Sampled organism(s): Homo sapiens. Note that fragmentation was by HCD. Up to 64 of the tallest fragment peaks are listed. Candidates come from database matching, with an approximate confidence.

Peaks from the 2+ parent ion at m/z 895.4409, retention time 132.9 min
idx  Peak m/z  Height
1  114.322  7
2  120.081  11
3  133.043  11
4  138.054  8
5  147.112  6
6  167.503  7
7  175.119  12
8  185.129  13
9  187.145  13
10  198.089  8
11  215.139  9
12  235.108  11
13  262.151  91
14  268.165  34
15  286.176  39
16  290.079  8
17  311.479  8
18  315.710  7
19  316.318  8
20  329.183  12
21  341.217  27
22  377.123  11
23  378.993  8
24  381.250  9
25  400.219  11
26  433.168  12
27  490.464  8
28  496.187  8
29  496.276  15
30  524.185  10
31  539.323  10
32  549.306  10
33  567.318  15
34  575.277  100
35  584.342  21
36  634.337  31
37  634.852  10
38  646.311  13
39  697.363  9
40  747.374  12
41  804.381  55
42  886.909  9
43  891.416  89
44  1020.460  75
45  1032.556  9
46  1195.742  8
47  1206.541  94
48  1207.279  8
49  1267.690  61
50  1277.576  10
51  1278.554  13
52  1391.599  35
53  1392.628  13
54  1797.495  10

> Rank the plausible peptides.
ALTLNAWESGTAPTDSR - 0.99

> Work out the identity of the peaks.
175.119,y1
185.129,b2
187.145,internal LT-28
215.139,internal LT
262.151,y2
268.165,b3-18
286.176,b3
329.183,internal TLN
381.250,b4-18
400.219,internal TLNA
496.276,b5-17
567.318,b6-17
575.277,y5
584.342,b6
646.311,y6
804.381,y8
891.416,y9
1020.460,y10
1206.541,y11
1277.576,y12

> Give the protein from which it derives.
Oxysterol-binding protein 1 (OSBP, P22059), residues 700 to 716.

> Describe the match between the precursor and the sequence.
The calculated m/z equals 895.4394; accordingly, the error equals +1.7 ppm.

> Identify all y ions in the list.
y1, y2, y5, y6, y8, y9, y10, y11 and y12.

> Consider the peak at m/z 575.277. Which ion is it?
That's y5 at m/z 575.277, in other words the last 5 residues (PTDSR), charge 1+.